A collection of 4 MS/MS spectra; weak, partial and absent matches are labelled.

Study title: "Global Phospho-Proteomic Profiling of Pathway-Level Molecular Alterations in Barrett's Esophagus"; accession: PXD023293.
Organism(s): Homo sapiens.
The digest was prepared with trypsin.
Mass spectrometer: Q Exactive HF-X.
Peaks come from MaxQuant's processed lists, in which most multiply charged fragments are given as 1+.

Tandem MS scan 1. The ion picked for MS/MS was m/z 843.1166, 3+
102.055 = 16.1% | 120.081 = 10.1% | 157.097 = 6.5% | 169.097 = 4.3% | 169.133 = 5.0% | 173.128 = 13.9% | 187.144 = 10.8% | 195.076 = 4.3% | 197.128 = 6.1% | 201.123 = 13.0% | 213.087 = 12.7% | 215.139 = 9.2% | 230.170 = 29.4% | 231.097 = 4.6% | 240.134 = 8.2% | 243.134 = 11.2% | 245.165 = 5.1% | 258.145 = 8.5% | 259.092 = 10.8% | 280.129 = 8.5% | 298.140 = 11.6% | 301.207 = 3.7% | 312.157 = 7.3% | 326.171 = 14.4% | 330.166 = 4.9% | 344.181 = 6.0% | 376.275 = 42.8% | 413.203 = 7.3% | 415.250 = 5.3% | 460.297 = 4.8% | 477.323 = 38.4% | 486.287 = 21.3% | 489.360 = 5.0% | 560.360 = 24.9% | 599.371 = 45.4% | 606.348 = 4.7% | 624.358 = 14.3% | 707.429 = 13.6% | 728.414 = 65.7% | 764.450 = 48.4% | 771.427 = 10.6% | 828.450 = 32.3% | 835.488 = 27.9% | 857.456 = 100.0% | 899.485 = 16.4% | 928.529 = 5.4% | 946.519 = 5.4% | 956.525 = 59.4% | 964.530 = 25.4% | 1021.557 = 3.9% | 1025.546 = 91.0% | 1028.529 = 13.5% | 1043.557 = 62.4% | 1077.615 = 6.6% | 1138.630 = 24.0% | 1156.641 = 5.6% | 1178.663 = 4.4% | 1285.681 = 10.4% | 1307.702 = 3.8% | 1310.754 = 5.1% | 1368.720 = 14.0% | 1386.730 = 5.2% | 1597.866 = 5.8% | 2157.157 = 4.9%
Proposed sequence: (+229.16)-ANALEEVSIETIEAGFM(+15.99)TK(+229.16)
How sure: 0.99
PTMs: a TMT 6/10/11-plex tag on the N-terminus, oxidation on M17 and a TMT 6/10/11-plex tag on K19 | Calculated mass: 2526.3293 Da | Precursor mass error: -0.5 ppm | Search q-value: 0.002 | Protein: Isocitrate dehydrogenase [NADP] cytoplasmic (IDH1, O75874) | Protein's organism: Homo sapiens
Peak annotations: [(102.055, "immonium E"), (120.081, "immonium F"), (173.128, "internal-SI-CO"), (187.144, "internal-TI-CO"), (197.128, "internal-TI-H2O"), (201.123, "internal-SI"), (213.087, "internal-ET-H2O"), (215.139, "internal-TI"), (230.170, "cleaved tag"), (231.097, "internal-ET"), (243.134, "internal-LE"), (259.092, "internal-EE"), (301.207, "b1"), (312.157, "internal-SIE-H2O"), (326.171, "internal-IET-H2O"), (330.166, "internal-SIE"), (344.181, "internal-IET"), (376.275, "y1"), (415.250, "b2"), (460.297, "y2-NH3"), (477.323, "y2"), (486.287, "b3"), (560.360, "y3-CH4SO"), (599.371, "b4"), (606.348, "y3-H2O"), (624.358, "y3"), (707.429, "y4-CH4SO"), (728.414, "b5"), (764.450, "y5-CH4SO"), (771.427, "y4"), (828.450, "y5"), (835.488, "y6-CH4SO"), (857.456, "b6"), (899.485, "y6"), (928.529, "a7"), (956.525, "b7"), (964.530, "y7-CH4SO"), (1025.546, "b8-H2O"), (1028.529, "y7"), (1043.557, "b8"), (1077.615, "y8-CH4SO"), (1138.630, "b9-H2O"), (1156.641, "b9"), (1178.663, "y9-CH4SO"), (1285.681, "b10"), (1307.702, "y10-CH4SO"), (1368.720, "b11-H2O"), (1386.730, "b11")]

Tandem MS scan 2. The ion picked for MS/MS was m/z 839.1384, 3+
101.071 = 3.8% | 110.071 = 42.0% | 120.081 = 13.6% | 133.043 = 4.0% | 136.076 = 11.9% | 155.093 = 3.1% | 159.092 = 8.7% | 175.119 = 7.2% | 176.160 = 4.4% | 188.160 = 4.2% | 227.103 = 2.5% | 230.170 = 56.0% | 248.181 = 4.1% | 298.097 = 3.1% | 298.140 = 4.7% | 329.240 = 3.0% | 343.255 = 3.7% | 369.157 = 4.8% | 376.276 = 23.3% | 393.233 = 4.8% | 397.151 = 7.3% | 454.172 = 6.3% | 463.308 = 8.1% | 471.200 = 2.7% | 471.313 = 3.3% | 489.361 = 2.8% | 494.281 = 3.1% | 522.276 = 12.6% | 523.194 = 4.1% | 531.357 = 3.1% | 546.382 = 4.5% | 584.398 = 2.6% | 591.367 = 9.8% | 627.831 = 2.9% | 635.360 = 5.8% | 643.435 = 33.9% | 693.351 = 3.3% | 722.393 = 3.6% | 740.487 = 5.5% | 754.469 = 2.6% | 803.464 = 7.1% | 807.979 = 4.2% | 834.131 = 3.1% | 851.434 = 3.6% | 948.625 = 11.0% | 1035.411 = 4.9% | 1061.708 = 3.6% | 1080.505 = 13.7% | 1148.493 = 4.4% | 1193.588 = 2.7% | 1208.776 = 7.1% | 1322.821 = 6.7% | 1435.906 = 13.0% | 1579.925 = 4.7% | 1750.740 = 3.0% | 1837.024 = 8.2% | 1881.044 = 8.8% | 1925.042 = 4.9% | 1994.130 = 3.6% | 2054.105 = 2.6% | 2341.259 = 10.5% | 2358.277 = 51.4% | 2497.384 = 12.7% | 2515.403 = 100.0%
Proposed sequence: (+229.16)-YELSENDLNFIK(+229.16)QSK(+229.16)
How sure: 0.99
PTMs: a TMT 6/10/11-plex tag on the N-terminus, a TMT 6/10/11-plex tag on K12 and a TMT 6/10/11-plex tag on K15 | Calculated mass: 2514.3938 Da | Precursor mass error: -0.2 ppm | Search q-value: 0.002 | Protein: Elongation factor 2 (EEF2, P13639) | Protein's organism: Homo sapiens
Peak annotations: [(101.071, "immonium Q"), (120.081, "immonium F"), (136.076, "immonium Y"), (230.170, "cleaved tag"), (376.276, "y1"), (393.233, "b1"), (463.308, "y2"), (494.281, "a2"), (522.276, "b2"), (531.357, "y5++"), (591.367, "y3"), (635.360, "b3"), (722.393, "b4"), (851.434, "b5"), (948.625, "y4"), (1061.708, "y5"), (1080.505, "b7"), (1193.588, "b8"), (1208.776, "y6"), (1322.821, "y7"), (1435.906, "y8"), (1881.044, "y12"), (1925.042, "b12"), (1994.130, "y13"), (2515.403, "p")]

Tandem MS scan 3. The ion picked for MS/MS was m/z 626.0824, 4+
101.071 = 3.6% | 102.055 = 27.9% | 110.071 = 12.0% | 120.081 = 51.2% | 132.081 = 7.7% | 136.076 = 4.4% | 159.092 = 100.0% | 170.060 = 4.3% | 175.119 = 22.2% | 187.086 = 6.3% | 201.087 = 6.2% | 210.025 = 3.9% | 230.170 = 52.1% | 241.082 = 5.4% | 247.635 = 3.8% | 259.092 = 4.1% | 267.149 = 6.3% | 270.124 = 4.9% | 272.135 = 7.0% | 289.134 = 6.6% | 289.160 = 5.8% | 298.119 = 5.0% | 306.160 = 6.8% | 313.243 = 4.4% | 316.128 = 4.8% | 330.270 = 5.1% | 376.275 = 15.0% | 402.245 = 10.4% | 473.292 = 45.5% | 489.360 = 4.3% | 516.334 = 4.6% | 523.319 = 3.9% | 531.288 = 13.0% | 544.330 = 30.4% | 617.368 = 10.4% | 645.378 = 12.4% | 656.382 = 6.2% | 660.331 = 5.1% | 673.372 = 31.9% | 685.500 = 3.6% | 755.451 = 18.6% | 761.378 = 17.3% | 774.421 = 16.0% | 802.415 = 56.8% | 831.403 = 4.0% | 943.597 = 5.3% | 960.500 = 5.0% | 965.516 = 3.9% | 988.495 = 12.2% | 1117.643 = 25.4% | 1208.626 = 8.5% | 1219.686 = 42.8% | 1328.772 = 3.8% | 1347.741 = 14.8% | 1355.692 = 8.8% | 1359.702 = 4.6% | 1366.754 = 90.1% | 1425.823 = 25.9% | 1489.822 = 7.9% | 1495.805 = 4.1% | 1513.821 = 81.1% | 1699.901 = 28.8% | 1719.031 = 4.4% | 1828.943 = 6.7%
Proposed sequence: K(+229.16)DAEEWFFTK(+229.16)TEELNR
How sure: 0.70
Next best: (+229.16)-KDAEEWFFTK(+229.16)TEELNR 0.25
The site of the modification is ambiguous.
Protein: Keratin, type I cytoskeletal 14 (KRT14, P02533) | Protein's organism: Homo sapiens
Peak annotations (first sequence): [(102.055, "immonium E"), (120.081, "immonium F"), (159.092, "immonium W"), (175.119, "y1"), (201.087, "internal-AE"), (230.170, "cleaved tag"), (241.082, "internal-EE-H2O"), (259.092, "internal-EE"), (272.135, "y2-NH3"), (289.160, "y2"), (298.119, "internal-EW-H2O"), (316.128, "internal-EW"), (330.270, "a1"), (402.245, "y3"), (473.292, "b2"), (516.334, "a3"), (531.288, "y4"), (544.330, "b3"), (645.378, "a4"), (660.331, "y5"), (673.372, "b4"), (761.378, "y6"), (774.421, "a5"), (802.415, "b5"), (960.500, "a6"), (988.495, "b6"), (1219.686, "y8"), (1366.754, "y9"), (1495.805, "y10-H2O"), (1513.821, "y10"), (1699.901, "y11"), (1828.943, "y12")]

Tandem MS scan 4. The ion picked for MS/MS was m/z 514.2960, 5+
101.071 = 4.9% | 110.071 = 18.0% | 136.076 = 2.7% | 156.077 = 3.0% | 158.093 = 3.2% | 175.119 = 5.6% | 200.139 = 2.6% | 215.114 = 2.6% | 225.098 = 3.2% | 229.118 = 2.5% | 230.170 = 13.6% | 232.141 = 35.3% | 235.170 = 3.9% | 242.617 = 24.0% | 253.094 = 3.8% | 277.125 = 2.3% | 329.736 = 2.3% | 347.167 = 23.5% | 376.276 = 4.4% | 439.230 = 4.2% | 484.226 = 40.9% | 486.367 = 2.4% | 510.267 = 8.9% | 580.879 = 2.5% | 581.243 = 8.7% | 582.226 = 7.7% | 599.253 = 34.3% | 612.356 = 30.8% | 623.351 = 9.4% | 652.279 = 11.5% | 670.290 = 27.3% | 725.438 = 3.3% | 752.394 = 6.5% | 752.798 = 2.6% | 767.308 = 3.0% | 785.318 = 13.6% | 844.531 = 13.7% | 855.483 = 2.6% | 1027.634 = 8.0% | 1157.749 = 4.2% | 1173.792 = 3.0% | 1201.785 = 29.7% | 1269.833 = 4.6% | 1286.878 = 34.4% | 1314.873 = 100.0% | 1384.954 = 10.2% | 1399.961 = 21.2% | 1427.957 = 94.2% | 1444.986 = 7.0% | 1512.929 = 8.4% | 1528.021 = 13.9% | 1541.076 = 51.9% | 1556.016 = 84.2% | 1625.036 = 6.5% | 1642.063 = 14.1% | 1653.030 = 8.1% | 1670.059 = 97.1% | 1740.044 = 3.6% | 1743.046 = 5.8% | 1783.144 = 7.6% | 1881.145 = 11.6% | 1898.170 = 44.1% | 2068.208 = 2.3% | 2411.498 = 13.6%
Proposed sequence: (+229.16)-K(+229.16)AADK(+229.16)LIQNLDAN(+0.98)HDGR
How sure: 0.99
PTMs: a TMT 6/10/11-plex tag on the N-terminus, a TMT 6/10/11-plex tag on K1, a TMT 6/10/11-plex tag on K5 and deamidation on N13 | Calculated mass: 2566.4436 Da | Precursor mass error: +0.0 ppm | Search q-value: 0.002 | Protein: Protein S100-A16 (S100A16, Q96FQ6) | Protein's organism: Homo sapiens
Peak annotations: [(101.071, "immonium Q"), (110.071, "immonium H"), (158.093, "y1-NH3"), (175.119, "y1"), (215.114, "y2-NH3"), (225.098, "internal-N(+0.98)H-CO"), (229.118, "internal-LD"), (230.170, "cleaved tag"), (232.141, "y2"), (242.617, "y4++"), (253.094, "internal-N(+0.98)H"), (329.736, "b2++"), (347.167, "y3"), (484.226, "y4"), (581.243, "y5-H2O"), (582.226, "y5-NH3"), (599.253, "y5"), (652.279, "y6-H2O"), (670.290, "y6"), (767.308, "y7-H2O"), (785.318, "y7"), (844.531, "b4"), (1173.792, "a5"), (1201.785, "b5"), (1286.878, "a6"), (1314.873, "b6"), (1399.961, "a7"), (1427.957, "b7"), (1528.021, "a8"), (1556.016, "b8"), (1642.063, "a9"), (1653.030, "b9-NH3"), (1670.059, "b9"), (1783.144, "b10"), (1881.145, "b11-NH3"), (1898.170, "b11")]